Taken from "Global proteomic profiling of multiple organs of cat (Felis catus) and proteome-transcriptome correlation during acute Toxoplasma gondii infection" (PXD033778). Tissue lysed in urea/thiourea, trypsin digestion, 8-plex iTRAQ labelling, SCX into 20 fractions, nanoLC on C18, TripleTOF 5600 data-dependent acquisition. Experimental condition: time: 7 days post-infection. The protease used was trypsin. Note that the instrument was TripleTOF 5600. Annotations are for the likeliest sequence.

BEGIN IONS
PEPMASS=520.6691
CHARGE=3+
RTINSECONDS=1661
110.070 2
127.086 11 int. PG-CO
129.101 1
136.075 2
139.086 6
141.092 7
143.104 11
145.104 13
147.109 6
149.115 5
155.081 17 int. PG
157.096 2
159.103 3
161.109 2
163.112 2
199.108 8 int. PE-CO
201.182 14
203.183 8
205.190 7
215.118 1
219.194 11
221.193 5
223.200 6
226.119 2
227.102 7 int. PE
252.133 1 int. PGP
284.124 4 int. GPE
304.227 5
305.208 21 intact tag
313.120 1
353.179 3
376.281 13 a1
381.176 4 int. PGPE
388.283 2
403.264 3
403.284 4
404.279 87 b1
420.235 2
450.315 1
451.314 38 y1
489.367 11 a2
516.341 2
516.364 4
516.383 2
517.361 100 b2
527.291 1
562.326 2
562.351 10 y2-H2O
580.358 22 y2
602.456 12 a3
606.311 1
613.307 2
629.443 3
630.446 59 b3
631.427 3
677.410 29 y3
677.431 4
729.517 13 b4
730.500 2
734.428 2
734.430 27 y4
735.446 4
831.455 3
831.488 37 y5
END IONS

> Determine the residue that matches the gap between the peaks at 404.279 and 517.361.
The gap equals 113.082 and corresponds to leucine or isoleucine (L/I), which has a residue mass of 113.084.

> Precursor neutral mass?
Computed: 1558.985 Da. Method: (m/z − 1.00728) × 3.

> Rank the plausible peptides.
[+304.2054]-VLLVPGPEK[+304.2054]
Estimated probability: 99%

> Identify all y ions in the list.
y1, y2, y3, y4 and y5.

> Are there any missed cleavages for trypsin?
No missed sites.

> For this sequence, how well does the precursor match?
m/z calculated: 520.6709. Resulting error: -3.4 ppm.

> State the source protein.
Enoyl reductase (ER) domain-containing protein (VAT1, A0ABI7WPM1), residues 469 to 477.